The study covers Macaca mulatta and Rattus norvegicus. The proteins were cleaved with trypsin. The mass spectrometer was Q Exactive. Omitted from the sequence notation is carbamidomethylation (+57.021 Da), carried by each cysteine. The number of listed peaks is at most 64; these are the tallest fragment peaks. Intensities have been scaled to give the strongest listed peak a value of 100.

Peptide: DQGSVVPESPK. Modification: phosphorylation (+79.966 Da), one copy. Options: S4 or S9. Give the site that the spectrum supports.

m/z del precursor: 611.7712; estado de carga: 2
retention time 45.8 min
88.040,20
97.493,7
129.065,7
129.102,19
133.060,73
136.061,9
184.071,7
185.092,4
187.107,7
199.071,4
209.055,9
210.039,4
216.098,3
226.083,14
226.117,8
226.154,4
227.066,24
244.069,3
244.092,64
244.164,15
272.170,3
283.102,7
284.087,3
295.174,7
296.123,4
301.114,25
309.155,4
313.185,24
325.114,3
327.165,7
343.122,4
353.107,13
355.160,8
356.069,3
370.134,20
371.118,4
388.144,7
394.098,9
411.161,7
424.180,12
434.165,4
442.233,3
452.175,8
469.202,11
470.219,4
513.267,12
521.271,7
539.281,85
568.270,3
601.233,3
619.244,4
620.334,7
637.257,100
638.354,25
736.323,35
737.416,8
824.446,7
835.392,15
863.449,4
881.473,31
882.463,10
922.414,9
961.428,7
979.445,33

Judged by y5 at 637.257, y6 at 736.323 and y7 at 835.392, the fit is to S9 and not to S4. DQGSVVPES(ph)PK, modified at S9.

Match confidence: 99%
Marked peaks: y5 = 637.26, y5-98 = 539.28, b2 = 244.09, y6 = 736.32, y9 = 979.45, y9-98 = 881.47, b3 = 301.11, y6-98 = 638.35, b2-17 = 227.07, y3-98 = 313.19, a1 = 88.04, b4-18 = 370.13, y1-18 = 129.10, y7 = 835.39, y2 = 244.16, b2-18 = 226.08, b5-18 = 469.20, int PES(ph) = 394.10, y7-98 = 737.42, int SV = 187.11, b4 = 388.14, y3 = 411.16, y8-98 = 824.45, y9-18 = 961.43, b3-18 = 283.10, y2-18 = 226.15, b4-17 = 371.12, y5-18 = 619.24, b6-18 = 568.27, a2 = 216.10, b3-17 = 284.09